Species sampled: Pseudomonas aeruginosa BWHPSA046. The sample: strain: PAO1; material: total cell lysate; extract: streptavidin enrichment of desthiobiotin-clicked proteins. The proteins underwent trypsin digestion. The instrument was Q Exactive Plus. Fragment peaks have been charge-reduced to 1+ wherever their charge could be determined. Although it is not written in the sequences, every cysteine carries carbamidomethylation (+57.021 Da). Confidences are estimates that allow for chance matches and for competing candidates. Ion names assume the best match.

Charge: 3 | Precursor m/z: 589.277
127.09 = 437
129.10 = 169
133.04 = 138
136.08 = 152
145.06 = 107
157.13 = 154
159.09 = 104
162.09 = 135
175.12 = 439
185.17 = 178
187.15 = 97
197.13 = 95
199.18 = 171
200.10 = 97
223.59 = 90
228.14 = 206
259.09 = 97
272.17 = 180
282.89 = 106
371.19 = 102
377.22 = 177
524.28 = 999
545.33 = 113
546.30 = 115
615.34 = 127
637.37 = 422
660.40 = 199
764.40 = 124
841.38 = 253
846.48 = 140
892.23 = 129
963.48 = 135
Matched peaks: y1 175.12, y3 377.22, y4 524.28, y5 637.37, imm C(cam) 133.04
Best hit: LPNDQTGDCQLFTTR
Reliability: 90%
Modifications: only the fixed ones; Theoretical neutral mass: 1764.8101 Da; Cleavages seen: 4 of 14; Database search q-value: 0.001; Order not shown by the fragments: L1-Q10